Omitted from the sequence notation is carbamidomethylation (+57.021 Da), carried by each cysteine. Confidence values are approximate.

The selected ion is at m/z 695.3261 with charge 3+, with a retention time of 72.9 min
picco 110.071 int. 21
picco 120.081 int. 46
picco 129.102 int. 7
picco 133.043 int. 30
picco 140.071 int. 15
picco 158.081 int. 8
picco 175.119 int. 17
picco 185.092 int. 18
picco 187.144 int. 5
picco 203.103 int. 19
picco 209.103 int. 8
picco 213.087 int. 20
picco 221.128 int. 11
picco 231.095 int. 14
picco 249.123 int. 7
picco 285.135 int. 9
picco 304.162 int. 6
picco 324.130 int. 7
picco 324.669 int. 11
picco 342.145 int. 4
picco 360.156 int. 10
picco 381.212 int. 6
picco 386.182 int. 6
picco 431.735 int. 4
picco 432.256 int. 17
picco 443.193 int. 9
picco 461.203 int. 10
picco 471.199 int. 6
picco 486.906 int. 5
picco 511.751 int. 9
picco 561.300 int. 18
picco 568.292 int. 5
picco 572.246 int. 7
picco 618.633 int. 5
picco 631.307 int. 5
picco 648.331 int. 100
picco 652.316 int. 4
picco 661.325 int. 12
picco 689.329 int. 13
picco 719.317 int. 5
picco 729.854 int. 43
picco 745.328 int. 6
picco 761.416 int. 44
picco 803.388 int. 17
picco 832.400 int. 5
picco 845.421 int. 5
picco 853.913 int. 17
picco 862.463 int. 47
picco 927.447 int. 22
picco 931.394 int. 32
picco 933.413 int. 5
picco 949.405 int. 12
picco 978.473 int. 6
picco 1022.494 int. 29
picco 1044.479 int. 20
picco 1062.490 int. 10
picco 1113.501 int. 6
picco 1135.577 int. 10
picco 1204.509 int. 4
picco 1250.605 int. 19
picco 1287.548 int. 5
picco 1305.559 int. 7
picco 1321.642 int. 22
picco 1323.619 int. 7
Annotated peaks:
175.119	y1
304.162	y2
432.256	y3
561.300	y4
648.331	y5
324.669	y5^2
761.416	y6
381.212	y6^2
862.463	y7
431.735	y7^2
1022.494	y8
511.751	y8^2
1135.577	y9
568.292	y9^2
1250.605	y10
1321.642	y11
661.325	y11^2
729.854	y12^2
803.388	y13^2
853.913	y14^2
927.447	y15^2
618.633	y15^3
231.095	b2
949.405	b8
1062.490	b9
631.307	y5-17
652.316	y11-18^2
213.087	b2-18
360.156	b3-18
461.203	b4-18
745.328	b6-18
931.394	b8-18
1044.479	b9-18
1204.509	b10-18
1305.559	b11-18
203.103	a2
689.329	precursor-18^3
209.103	int. HA
221.128	int. TF-28
249.123	int. TF
285.135	int. FH
324.130	int. HAD
386.182	int. TFH
471.199	int. FHAD
110.071	H immonium
120.081	F immonium
133.043	C(cam) immonium
Ranked matches:
#1 ETFTFHADICTLSEKER [good]
Modified residues: only the fixed ones | Formula: C90H138N24O31S | Monoisotopic mass: 2082.9681 Da | Bonds covered: 15 of 16 | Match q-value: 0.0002 | Taxon: Homo sapiens

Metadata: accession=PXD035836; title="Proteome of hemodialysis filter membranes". Species of origin: Homo sapiens. Sample details: material: hemodialysis membrane eluate; clinical group: end stage renal disease; treatment: hemodialysis; extract: chaotropic buffer elution; time: day 5; method: Orbitrap Exploris 480 with FAIMS. The protease here was trypsin. The method of fragmentation was HCD.